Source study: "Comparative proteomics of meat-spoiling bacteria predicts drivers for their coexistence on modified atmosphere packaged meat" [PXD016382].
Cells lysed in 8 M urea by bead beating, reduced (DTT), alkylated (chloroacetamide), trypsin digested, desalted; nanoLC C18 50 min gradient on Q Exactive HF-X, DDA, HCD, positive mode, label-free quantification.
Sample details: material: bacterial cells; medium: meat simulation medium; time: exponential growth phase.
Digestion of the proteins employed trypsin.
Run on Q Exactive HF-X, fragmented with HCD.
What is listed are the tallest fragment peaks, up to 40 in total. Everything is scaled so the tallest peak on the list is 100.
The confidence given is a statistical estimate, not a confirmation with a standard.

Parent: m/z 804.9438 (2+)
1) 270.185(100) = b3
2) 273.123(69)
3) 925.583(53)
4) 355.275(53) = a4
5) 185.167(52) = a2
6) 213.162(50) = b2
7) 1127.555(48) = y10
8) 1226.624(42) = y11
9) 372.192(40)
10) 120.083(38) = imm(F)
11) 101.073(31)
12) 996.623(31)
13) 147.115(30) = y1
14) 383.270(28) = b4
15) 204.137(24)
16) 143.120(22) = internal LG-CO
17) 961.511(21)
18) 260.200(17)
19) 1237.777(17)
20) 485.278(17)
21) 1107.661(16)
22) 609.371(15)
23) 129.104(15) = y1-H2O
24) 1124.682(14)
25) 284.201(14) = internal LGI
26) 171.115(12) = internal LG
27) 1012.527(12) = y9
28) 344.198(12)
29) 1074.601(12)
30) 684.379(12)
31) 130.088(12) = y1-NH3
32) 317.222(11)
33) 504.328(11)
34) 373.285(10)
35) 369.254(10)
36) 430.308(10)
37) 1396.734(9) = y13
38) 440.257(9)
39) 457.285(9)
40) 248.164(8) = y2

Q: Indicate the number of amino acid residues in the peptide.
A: It has 15 residues.

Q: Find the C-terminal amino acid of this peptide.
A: Residue: lysine (K).

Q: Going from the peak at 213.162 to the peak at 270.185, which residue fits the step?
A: Difference 57.023, in line with glycine (G) (residue mass 57.021).

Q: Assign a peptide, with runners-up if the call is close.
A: VLGIVN(deam)GTTNFMLTK
Chance of being right: 99%
Lower-ranked matches: none

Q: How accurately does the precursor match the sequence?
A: Theory gives m/z 804.9369; the error is then +8.6 ppm.